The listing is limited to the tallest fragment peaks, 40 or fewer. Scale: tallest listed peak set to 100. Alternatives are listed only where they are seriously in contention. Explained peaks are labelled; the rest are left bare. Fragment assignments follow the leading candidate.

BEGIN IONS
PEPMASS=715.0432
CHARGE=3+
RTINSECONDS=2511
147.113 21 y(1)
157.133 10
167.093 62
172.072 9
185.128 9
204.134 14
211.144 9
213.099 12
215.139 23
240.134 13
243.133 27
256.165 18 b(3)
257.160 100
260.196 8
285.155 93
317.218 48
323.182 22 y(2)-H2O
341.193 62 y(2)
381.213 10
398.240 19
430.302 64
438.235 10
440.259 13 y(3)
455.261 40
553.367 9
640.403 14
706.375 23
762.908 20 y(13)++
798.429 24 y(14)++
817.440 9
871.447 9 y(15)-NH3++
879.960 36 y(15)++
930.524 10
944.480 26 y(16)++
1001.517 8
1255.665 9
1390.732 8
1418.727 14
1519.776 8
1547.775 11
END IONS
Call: AAIEYAIANDRDSVTLVH[Carbamidomethyl]K, 35%
Neutral mass: 2142.108 Da

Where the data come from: Derived from Escherichia coli. The sample was digested using trypsin. Spectra were acquired by HCD fragmentation; the instrument was Q Exactive.